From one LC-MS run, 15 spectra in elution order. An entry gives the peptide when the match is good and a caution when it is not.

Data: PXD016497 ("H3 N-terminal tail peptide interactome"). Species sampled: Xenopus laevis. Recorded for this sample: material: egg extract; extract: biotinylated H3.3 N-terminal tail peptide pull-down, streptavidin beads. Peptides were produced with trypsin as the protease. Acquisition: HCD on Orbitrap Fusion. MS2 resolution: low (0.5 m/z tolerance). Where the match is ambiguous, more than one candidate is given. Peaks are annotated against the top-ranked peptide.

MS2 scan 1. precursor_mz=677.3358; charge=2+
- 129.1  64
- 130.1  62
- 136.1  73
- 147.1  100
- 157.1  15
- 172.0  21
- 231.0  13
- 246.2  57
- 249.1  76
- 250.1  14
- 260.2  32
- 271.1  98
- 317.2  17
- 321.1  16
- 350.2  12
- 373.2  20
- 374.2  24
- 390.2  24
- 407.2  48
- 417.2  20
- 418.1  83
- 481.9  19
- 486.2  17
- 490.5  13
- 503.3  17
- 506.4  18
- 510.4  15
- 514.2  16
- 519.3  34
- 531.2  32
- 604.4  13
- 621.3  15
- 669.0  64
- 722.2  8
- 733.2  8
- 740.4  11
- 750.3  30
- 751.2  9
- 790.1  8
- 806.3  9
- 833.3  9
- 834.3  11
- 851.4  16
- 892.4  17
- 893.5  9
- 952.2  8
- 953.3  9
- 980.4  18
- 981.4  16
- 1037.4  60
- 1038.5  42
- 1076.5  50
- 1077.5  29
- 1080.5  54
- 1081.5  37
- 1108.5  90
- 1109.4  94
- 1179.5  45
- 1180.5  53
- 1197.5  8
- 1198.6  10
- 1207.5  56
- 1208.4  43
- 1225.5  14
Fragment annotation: a1 (129.1), y1 (147.1), y2 (246.2), y3 (317.2), y4 (374.2), y5-NH3 (486.2), y5 (503.3), y9²⁺ (506.4), b8²⁺ (519.3), b4 (621.3), y7 or b5-NH3 (733.2), b5 (750.3), b5 isotope (751.2), b6-H2O (833.3), b6-NH3 (834.3), b6 (851.4), a7 (952.2), b7 (980.4), b8 (1037.4), b8 isotope (1038.5), b9 (1108.5), y10 (1197.5), b10 (1207.5), b10 isotope (1208.4)
Match: RWFMETEGAVK
Match confidence: secure, 99%
Mass error: +1.7 ppm | Matched intensity: 38% | Bond coverage: 9 of 10 | Protein match: acetyl-CoA carboxylase (LOC108715603, A0A1L8HZX3) | Taxon: Xenopus laevis | Neutral mass: 1352.657 Da

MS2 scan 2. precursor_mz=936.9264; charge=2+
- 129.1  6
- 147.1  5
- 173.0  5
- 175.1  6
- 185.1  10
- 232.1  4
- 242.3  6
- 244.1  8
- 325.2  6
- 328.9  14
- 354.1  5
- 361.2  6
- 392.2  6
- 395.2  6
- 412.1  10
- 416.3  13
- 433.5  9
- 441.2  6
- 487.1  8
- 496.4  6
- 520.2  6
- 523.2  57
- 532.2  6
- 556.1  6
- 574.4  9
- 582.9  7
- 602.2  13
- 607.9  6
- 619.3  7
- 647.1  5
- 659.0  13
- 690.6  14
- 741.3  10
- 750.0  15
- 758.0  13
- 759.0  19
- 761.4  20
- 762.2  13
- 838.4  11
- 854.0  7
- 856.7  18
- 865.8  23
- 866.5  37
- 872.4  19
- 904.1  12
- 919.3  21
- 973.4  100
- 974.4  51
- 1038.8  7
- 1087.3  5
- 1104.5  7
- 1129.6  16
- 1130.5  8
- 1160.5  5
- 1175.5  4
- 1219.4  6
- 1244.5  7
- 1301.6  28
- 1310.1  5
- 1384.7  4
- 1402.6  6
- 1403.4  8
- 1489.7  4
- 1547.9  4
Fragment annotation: y1 (175.1), y2 (361.2), y4 (532.2), y7 (761.4), y18²⁺ (865.8), a11 (872.4), y9 (973.4), y9 isotope (974.4), y11 (1129.6), y11 isotope (1130.5), y12 (1244.5), y13 (1301.6), y14-H2O (1384.7), y14 (1402.6), y15 (1489.7)
Match: AAPSGSTGDGVPDAGTGNWR
Match confidence: secure, 99%
Mass error: -0.8 ppm | Matched intensity: 38% | Bond coverage: 11 of 19 | Protein match: Dynamin-1-like protein (dnm1l.S, Q7ZXR2) | Taxon: Xenopus laevis | Neutral mass: 1871.838 Da

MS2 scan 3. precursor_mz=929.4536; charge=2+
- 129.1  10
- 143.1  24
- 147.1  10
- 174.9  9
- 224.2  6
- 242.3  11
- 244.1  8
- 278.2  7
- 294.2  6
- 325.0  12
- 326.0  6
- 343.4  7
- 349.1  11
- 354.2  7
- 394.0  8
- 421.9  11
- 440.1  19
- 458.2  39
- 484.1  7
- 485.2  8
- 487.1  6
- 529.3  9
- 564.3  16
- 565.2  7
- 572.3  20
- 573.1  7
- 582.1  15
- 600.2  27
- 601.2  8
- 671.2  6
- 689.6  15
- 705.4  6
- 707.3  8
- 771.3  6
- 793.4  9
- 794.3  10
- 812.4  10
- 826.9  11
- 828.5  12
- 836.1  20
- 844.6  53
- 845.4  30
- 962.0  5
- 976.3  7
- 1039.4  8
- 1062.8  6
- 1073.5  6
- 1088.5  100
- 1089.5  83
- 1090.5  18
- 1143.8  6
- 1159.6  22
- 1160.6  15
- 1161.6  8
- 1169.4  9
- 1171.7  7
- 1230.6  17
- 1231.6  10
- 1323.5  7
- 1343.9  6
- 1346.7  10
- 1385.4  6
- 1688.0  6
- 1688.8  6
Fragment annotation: y1-H2O (129.1), a2 (143.1), y1 (147.1), y2 (278.2), y3 (349.1), a6 (485.2), a7 (600.2), y6 (707.3), y17²⁺ (844.6), y10 (1088.5), y10 isotope (1089.5), y11 (1159.6), y11 isotope (1160.6), y12 (1230.6), y12 isotope (1231.6), y17 (1688.0), y17 isotope (1688.8)
Match: AVPGSTDAAPGNIQTEAMK
Match confidence: secure, 99%
Mass error: -0.6 ppm | Matched intensity: 46% | Bond coverage: 8 of 18 | Neutral mass: 1856.893 Da

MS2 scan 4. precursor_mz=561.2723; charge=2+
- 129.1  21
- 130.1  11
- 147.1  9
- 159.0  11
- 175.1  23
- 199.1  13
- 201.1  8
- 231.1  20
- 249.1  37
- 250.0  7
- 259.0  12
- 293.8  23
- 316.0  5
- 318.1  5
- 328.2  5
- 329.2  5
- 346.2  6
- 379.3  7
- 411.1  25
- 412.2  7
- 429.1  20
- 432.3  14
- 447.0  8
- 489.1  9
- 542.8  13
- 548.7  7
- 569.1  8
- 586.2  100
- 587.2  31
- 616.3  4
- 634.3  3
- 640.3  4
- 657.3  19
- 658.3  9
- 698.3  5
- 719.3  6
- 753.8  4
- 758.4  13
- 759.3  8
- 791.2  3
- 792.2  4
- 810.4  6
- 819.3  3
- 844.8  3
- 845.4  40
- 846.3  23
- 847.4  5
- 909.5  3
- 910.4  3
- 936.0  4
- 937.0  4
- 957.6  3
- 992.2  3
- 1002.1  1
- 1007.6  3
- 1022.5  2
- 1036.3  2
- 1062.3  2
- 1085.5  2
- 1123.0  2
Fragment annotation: immonium W (159.0), y1 (175.1), a2 (249.1), b2-H2O (259.0), y5²⁺ (293.8), b3-H2O (346.2), y3 (432.3), b4-H2O (447.0), y4 (489.1), y5-NH3 (569.1), y5 (586.2), y5 isotope (587.2), b6-NH3 (616.3), y6-NH3 (640.3), y6 (657.3), y6 isotope (658.3), y7 (758.4), y7 isotope (759.3), y8 (845.4), y8 isotope (846.3)
Match: EFSTAPGAWR
Match confidence: secure, 99%
Mass error: -0.1 ppm | Matched intensity: 61% | Bond coverage: 7 of 9 | Neutral mass: 1120.530 Da

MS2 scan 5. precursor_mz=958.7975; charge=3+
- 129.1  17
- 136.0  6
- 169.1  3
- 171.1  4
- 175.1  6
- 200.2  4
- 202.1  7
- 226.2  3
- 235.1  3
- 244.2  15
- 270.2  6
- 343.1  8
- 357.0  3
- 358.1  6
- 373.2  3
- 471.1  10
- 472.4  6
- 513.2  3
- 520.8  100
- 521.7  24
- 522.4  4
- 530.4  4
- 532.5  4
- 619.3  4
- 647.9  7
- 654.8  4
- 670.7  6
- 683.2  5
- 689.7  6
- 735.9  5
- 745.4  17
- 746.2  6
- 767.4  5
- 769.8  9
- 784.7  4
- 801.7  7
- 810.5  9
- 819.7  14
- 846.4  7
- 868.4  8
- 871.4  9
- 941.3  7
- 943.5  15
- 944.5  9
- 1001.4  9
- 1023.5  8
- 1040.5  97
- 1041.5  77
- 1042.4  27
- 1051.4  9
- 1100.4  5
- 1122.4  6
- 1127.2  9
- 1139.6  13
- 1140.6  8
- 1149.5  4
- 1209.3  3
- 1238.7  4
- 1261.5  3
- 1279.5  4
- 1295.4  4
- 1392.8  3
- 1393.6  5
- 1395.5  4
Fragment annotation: y1 (175.1), b2 (202.1), b4-H2O (358.1), y6²⁺ (373.2), y9²⁺ (520.8), b6-NH3 (619.3), b12²⁺ (647.9), y6 (745.4), y6 isotope (746.2), y7 (846.4), b16²⁺ (868.4), y8 (943.5), y8 isotope (944.5), y9-NH3 or a10 (1023.5), y9 (1040.5), y9 isotope (1041.5), b10 (1051.4), y10 (1139.6), y10 isotope (1140.6), y11 (1238.7), b13 (1393.6)
Match: NSSSLFAQESKDVNEVVPPTPETQDR
Match confidence: probable, 90%
Mass error: +1.0 ppm | Matched intensity: 58% | Bond coverage: 11 of 25 | Neutral mass: 2873.371 Da

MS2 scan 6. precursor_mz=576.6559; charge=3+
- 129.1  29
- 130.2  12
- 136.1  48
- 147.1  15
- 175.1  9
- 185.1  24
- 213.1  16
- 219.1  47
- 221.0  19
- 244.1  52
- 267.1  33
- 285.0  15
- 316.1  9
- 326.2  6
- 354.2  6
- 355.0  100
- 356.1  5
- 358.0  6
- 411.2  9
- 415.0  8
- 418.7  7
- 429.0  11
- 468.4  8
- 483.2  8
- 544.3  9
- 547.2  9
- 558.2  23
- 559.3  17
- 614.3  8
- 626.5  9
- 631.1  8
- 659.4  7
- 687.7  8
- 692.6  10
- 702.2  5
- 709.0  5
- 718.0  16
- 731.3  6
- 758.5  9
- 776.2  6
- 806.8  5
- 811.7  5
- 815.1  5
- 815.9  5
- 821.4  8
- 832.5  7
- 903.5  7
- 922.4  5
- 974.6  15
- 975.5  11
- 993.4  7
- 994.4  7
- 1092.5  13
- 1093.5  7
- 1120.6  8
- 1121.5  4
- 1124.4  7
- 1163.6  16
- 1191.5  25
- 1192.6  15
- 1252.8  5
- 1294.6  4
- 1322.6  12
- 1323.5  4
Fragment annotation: y1-H2O (129.1), y1 (147.1), a2 (185.1), b2 (213.1), b4²⁺ (221.0), b3 (326.2), y13³⁺ (468.4), y10²⁺ (544.3), y13²⁺ (702.2), y6 (731.3), y14²⁺ (758.5), y15²⁺ (815.1), y7 (832.5), y8 (903.5), y9 (974.6), y9 isotope (975.5), b13-H2O (1294.6)
Match: VLIDEAIAATDAERIK
Match confidence: probable, 90%
Mass error: -0.4 ppm | Matched intensity: 23% | Bond coverage: 10 of 15 | Protein match: Serine--tRNA ligase, cytoplasmic (sars1.S, A0A1L8H748) | Taxon: Xenopus laevis | Neutral mass: 1726.946 Da

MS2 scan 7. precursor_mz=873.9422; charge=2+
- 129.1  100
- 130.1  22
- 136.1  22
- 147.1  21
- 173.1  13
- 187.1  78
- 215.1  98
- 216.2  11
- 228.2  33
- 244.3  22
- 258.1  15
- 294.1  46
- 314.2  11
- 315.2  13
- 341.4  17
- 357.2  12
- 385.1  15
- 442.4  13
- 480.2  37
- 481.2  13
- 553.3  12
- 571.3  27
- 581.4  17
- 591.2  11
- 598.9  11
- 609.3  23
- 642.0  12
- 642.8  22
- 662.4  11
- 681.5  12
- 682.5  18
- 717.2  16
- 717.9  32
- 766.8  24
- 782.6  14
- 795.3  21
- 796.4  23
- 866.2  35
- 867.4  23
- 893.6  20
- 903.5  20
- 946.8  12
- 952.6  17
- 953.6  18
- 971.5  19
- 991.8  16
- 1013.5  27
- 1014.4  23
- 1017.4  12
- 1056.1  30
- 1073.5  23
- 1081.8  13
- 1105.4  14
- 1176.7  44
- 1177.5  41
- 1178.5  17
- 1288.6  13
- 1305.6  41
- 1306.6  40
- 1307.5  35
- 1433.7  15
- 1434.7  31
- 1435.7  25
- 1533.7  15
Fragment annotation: y1-H2O (129.1), immonium Y (136.1), y1 (147.1), a2 (187.1), b2 (215.1), y2 (294.1), b3 (314.2), b4 (442.4), y4 (480.2), y4 isotope (481.2), b5-H2O (553.3), b5 (571.3), y5-H2O (591.2), y5 (609.3), b6-NH3 or y11²⁺ (717.2), y12²⁺ (766.8), y6 (795.3), y7 (866.2), b8 (952.6), y8 (1013.5), y9 (1176.7), y9 isotope (1177.5), y10 (1305.6), y10 isotope (1306.6), y11 (1433.7)
Match: TLVKEYFAWEGEFK
Match confidence: secure, 99%
Mass error: +1.9 ppm | Matched intensity: 54% | Bond coverage: 11 of 13 | Neutral mass: 1745.870 Da

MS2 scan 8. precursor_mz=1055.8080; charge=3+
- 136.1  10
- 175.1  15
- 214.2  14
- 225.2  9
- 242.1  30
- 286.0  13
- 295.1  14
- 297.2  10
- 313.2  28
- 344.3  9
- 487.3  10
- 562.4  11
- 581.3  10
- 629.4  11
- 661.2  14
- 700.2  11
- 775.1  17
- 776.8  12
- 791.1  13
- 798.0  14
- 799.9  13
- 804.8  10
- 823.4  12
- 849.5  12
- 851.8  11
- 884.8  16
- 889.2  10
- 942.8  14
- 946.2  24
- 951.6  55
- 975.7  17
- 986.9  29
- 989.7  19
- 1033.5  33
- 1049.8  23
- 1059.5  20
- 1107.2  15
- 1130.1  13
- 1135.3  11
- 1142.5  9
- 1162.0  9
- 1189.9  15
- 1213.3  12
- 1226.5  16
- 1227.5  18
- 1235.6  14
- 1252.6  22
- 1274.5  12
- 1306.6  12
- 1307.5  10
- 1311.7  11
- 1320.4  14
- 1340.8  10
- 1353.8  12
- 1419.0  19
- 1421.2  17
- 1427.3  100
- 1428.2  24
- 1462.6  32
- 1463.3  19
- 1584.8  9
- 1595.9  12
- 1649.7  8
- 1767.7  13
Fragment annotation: y1 (175.1), b2 (242.1), b3-H2O (295.1), b3 (313.2), b6-NH3 (581.3), y5 (661.2), y16²⁺ (884.8), y26³⁺ or b18-H2O²⁺ (951.6), y27³⁺ (975.7), b19²⁺ (989.7), p-H2O³⁺ (1049.8), y9 (1059.5), y20²⁺ (1107.2), y21-H2O²⁺ (1162.0), y11-H2O (1227.5), y26²⁺ (1427.3), y13 (1462.6), y16 (1767.7)
Match: QLAPGMVQQMQSVCSDCNGEGEVINEKDR
Match confidence: probable, 90%
Mass error: +0.8 ppm | Matched intensity: 41% | Bond coverage: 9 of 28 | Neutral mass: 3164.402 Da

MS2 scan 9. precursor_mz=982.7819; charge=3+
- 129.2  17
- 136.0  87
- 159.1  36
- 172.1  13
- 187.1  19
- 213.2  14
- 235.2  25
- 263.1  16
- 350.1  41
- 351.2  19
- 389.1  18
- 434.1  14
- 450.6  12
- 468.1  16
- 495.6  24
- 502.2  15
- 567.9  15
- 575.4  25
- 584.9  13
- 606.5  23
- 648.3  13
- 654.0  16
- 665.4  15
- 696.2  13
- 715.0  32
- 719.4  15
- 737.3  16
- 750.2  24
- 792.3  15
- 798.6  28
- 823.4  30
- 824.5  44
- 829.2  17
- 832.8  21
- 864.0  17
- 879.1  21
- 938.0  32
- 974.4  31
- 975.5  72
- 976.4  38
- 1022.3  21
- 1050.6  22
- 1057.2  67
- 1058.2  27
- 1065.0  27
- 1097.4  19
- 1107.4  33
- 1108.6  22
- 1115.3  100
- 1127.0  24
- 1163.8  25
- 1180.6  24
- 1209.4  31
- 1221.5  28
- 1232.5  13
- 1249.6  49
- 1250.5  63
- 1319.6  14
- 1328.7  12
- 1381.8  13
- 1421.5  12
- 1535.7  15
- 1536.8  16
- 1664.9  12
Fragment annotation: immonium Y (136.0), a2 (159.1), b2 (187.1), b3 (350.1), b7 (719.4), y8 (823.4), y15²⁺ (832.8), y18-H2O²⁺ (938.0), y19²⁺ (975.5), y20²⁺ (1057.2), b21-NH3²⁺ or b21-H2O²⁺ (1097.4), y10 (1107.4), y10 isotope (1108.6), y24²⁺ (1249.6), y14 (1535.7), y14 isotope (1536.8)
Match: SVYVGNVDYGGTAQDLEAHFSSCGSINR
Match confidence: probable, 90%
Mass error: -0.4 ppm | Matched intensity: 35% | Bond coverage: 10 of 27 | Neutral mass: 2945.324 Da

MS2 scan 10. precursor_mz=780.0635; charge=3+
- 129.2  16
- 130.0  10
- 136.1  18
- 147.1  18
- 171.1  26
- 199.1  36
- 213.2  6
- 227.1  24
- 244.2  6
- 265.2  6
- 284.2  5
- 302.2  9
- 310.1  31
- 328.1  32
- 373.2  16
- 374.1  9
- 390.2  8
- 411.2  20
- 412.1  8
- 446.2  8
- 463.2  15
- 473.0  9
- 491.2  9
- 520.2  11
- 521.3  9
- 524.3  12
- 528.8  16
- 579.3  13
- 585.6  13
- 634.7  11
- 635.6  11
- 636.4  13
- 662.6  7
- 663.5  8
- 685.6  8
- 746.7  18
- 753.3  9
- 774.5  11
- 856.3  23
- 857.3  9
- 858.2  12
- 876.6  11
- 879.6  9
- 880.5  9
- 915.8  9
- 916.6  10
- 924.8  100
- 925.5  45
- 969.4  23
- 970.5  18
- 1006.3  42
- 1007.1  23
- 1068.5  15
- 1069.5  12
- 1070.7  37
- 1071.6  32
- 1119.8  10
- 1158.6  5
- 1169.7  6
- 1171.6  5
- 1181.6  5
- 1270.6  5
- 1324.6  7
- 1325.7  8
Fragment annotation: y1-H2O (129.2), immonium Y (136.1), y1 (147.1), a2 (171.1), b2 (199.1), y2 (310.1), b3 (328.1), y3 (411.2), a4 (463.2), b4 (491.2), y4 (524.3), b10²⁺ (579.3), b12²⁺ (685.6), y19³⁺ (746.7), y6 (753.3), y7 (856.3), y7 isotope (857.3), y16²⁺ (924.8), y8 (969.4), y8 isotope (970.5), y17²⁺ (1006.3), y9 (1068.5), y9 isotope (1069.5), y18²⁺ (1070.7), y10 (1181.6), b11 (1270.6)
Match: TPEYPNGREIIVICNDITYK
Match confidence: secure, 99%
Mass error: +0.5 ppm | Matched intensity: 57% | Bond coverage: 13 of 19 | Protein match: acetyl-CoA carboxylase (LOC108715603, A0A1L8HZX3) | Taxon: Xenopus laevis | Neutral mass: 2337.169 Da

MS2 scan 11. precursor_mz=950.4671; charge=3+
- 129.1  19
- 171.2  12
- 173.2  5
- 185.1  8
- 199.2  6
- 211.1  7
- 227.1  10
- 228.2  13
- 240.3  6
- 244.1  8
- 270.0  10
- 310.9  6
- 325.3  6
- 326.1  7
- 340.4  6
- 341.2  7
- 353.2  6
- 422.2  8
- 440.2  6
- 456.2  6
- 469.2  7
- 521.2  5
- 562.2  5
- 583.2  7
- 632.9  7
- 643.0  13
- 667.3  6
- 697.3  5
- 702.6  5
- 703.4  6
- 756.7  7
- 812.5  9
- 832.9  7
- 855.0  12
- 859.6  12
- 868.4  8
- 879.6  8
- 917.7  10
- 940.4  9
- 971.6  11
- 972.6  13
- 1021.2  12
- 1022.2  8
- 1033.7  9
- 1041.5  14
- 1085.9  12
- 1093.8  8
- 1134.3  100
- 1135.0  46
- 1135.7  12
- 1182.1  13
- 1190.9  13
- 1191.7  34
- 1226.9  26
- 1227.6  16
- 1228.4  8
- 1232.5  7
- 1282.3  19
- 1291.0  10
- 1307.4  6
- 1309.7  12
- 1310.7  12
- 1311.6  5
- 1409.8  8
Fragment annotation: b2 (171.2), b3 (270.0), b5 (469.2), y9²⁺ (521.2), y5 (562.2), b6 (583.2), y7 (812.5), y8 (940.4), y17²⁺ (971.6), y18²⁺ (1021.2), y9 (1041.5), y19²⁺ (1085.9), y20²⁺ (1134.3), b21-H2O²⁺ (1135.7), y21-H2O²⁺ (1182.1), y21²⁺ (1190.9), y22²⁺ (1226.9), y23²⁺ (1291.0), y11 (1309.7), y11 isotope (1310.7)
Match: GLVQANPEVAMDCIVHMTQHITSAQR
Match confidence: secure, 99%
Mass error: +0.4 ppm | Matched intensity: 42% | Bond coverage: 13 of 25 | Protein match: acetyl-CoA carboxylase (LOC108715603, A0A1L8HZX3) | Taxon: Xenopus laevis | Neutral mass: 2848.379 Da

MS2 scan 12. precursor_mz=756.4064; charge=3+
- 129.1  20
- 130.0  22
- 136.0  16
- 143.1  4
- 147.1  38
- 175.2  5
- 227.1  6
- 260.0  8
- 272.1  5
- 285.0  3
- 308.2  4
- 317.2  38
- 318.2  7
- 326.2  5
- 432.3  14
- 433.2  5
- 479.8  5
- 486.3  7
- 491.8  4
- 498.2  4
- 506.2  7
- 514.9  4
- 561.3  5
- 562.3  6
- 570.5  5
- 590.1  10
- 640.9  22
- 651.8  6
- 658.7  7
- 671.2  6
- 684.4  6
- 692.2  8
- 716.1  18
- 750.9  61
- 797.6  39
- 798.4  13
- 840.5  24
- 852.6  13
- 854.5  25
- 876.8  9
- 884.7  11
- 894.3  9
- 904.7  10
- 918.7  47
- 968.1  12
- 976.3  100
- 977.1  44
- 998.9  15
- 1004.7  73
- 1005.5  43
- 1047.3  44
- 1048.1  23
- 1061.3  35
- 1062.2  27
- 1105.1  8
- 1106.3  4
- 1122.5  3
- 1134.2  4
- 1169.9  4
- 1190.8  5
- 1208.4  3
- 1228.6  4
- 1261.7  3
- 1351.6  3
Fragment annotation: a1 or y1-H2O (129.1), y1-NH3 (130.0), immonium Y (136.0), y1 (147.1), y2 (260.0), b2 (272.1), y3 (317.2), y4 (432.3), y4 isotope (433.2), y5 (561.3), b10²⁺ (570.5), b6 (684.4), b13²⁺ (716.1), b14²⁺ or b7 (797.6), b8 (854.5), y8 (894.3), b16²⁺ (918.7), b17²⁺ (976.3), y18²⁺ (998.9), b18²⁺ (1004.7), b19²⁺ (1061.3)
Match: RDLLSVIGREFSGYIEDGLK
Match confidence: secure, 99%
Mass error: +0.7 ppm | Matched intensity: 52% | Bond coverage: 11 of 19 | Neutral mass: 2266.197 Da

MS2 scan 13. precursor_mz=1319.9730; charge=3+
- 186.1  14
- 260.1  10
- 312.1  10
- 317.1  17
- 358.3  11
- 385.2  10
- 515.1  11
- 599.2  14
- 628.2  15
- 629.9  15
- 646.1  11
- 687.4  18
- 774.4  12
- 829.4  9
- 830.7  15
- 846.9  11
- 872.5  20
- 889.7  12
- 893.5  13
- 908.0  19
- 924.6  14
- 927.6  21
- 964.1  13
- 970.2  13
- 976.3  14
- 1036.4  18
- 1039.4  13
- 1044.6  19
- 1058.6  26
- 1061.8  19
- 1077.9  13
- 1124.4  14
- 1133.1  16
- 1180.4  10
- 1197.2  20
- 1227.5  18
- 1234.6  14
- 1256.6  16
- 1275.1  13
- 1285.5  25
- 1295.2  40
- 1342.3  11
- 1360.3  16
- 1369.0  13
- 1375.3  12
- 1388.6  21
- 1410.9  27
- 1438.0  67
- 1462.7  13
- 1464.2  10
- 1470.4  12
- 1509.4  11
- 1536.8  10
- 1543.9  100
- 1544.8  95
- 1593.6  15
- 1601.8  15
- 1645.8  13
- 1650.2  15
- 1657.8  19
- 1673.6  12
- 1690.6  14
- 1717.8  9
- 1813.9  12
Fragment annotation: b2 (186.1), y3 or b3 (317.1), b6-NH3 (628.2), b8 (872.5), y19²⁺ (1039.4), y11-H2O (1256.6), b24²⁺ (1285.5), y12 (1388.6), b13 (1410.9), b27²⁺ (1464.2), y28²⁺ (1543.9), y29²⁺ (1593.6), y30²⁺ (1657.8)
Match: NAMQSIQVPQLSLEEIVQGMNSGDNENELRSTQAAR
Match confidence: uncertain, 60%
Neutral mass: 3956.897 Da

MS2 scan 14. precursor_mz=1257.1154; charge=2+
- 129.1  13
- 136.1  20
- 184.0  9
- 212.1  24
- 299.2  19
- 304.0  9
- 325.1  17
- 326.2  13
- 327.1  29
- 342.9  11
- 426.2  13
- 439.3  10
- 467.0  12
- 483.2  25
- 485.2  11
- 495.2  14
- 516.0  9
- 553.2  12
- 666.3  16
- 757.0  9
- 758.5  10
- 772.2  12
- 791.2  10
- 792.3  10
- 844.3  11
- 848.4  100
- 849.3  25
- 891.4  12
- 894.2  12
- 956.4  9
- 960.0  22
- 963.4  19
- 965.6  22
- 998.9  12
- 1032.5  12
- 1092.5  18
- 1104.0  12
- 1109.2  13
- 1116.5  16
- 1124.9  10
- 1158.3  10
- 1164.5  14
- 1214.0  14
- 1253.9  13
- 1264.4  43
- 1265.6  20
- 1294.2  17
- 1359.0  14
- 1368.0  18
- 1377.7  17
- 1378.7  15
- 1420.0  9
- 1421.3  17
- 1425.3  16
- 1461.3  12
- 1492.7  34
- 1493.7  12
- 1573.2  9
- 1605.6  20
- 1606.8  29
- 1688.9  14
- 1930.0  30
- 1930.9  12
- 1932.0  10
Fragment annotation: a2 (299.2), b2 (327.1), b3 (426.2), a4 (485.2), b4-H2O (495.2), y7 (848.4), y7 isotope (849.3), b8-NH3 (891.4), y8 (963.4), y17²⁺ (965.6), y9 (1092.5), y11 (1264.4), y11 isotope (1265.6), y12 (1377.7), y12 isotope (1378.7), y13 (1492.7), y13 isotope (1493.7), y14 (1605.6), y17 (1930.0), y17 isotope (1930.9)
Match: YYVSAPNILDITAEDPSENFVR
Match confidence: probable, 90%
Mass error: +1.6 ppm | Matched intensity: 45% | Bond coverage: 10 of 21 | Protein match: Histone acetyltransferase type B catalytic subunit (hat1.L, Q641D5) | Taxon: Xenopus laevis | Neutral mass: 2512.216 Da

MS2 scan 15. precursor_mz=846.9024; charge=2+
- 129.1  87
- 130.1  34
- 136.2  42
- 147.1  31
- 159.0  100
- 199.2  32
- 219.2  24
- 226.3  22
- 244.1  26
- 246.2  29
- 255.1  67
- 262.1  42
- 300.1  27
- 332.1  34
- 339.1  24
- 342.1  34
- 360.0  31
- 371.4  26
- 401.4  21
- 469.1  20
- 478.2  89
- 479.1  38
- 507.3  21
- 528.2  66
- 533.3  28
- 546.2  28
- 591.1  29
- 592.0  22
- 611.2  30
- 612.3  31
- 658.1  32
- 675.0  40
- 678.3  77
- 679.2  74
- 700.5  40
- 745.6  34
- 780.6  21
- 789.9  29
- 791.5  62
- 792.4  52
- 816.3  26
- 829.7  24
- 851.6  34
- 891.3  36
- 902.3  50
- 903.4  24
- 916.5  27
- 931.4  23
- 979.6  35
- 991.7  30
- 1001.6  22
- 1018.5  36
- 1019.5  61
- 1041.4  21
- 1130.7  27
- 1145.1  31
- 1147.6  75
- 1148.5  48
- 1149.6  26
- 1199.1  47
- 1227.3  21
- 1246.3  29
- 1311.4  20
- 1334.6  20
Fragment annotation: y1-H2O (129.1), y1 (147.1), immonium W (159.0), y2-H2O (244.1), b2-H2O (255.1), y2 (262.1), a3 (332.1), b3-H2O (342.1), b3 (360.0), y4 (478.2), y4 isotope (479.1), b4-H2O (528.2), b4 (546.2), y6 (678.3), y7 (791.5), b7 (902.3), b7 isotope (903.4), y9-NH3 (1001.6), y9 (1018.5), y10 (1147.6), y10 isotope (1148.5)
Match: (ac)-TESWEQVLSISEDK
Match confidence: secure, 99%
Mass error: +0.7 ppm | Matched intensity: 45% | Bond coverage: 8 of 13 | Protein match: Cysteine--tRNA ligase, cytoplasmic (cars1.S, A0A1L8GE24) | Taxon: Xenopus laevis | Neutral mass: 1691.790 Da